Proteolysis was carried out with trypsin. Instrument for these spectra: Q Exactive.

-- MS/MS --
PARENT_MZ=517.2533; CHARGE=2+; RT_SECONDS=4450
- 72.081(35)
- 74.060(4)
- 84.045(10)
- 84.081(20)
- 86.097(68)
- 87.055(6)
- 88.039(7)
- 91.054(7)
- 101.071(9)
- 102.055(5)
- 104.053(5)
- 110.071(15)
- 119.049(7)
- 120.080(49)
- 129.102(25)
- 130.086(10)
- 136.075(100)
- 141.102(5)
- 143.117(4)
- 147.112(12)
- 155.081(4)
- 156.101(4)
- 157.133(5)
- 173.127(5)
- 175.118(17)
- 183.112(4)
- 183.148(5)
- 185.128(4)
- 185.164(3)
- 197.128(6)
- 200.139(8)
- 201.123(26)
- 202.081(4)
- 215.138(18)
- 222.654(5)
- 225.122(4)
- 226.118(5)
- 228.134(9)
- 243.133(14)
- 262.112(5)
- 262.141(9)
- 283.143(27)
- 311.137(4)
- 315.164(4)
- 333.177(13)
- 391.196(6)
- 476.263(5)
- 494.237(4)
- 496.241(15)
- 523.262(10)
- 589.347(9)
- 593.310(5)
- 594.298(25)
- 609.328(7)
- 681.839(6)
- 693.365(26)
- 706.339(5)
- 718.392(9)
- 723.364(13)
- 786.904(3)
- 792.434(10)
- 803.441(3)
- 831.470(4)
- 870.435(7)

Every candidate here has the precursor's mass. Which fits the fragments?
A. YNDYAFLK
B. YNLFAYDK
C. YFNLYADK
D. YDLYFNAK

The answer is C.

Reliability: 99%
Fragment assignments:
- imm K-NH3, 84.081
- imm L/I, 86.097
- imm N, 87.055
- imm D, 88.039
- imm F, 120.080
- y1-H2O, 129.102
- y1-NH3, 130.086
- imm Y, 136.075
- y1, 147.112
- internal NL-CO, 200.139
- internal NL, 228.134
- y2, 262.141
- a2, 283.143
- b2, 311.137
- y3-H2O, 315.164
- y3, 333.177
- internal NLY, 391.196
- y4, 496.241
- y5, 609.328
- y6-NH3, 706.339
- y6, 723.364
- y7, 870.435